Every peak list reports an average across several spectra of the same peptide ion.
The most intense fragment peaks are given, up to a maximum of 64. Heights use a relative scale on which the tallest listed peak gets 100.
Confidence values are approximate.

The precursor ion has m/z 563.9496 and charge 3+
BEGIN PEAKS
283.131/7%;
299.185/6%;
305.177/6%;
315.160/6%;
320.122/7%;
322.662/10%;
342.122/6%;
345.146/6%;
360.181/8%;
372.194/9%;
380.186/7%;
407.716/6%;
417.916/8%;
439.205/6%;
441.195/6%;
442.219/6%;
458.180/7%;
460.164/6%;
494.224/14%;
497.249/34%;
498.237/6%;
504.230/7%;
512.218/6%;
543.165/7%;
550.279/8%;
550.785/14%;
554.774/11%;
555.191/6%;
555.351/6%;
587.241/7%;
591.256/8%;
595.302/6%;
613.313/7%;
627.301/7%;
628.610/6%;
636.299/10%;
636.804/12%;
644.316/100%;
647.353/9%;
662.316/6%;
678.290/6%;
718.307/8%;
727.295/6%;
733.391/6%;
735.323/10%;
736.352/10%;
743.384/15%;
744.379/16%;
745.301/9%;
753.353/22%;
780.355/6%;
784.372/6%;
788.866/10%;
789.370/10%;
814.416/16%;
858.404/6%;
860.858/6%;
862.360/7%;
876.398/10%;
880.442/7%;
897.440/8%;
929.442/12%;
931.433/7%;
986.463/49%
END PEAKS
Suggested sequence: IASFGDLGDAVFGAHGR - near certain
Mods: none; Formula: C75H112N22O23; Calculated monoisotopic mass: 1688.8271 Da; Intensity explained: 50%; Cleavages seen: 10 of 16; Order not shown by the fragments: S3-F4, G5-D6, G13-R17
Identified fragments:
320.122: internal FGD
322.662: y6^2
372.194: y7^2
407.716: y8^2
497.249: y5
550.279: y11^2
636.299: y13^2
636.804: y13^2 M+1
644.316: y6
743.384: y7
753.353: y15^2
780.355: y16-NH3^2
788.866: y16^2
789.370: y16^2 M+1
814.416: y8
876.398: b9
929.442: y9
986.463: y10

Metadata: Sampled organism(s): Zea mays. Method used for fragmentation: CID.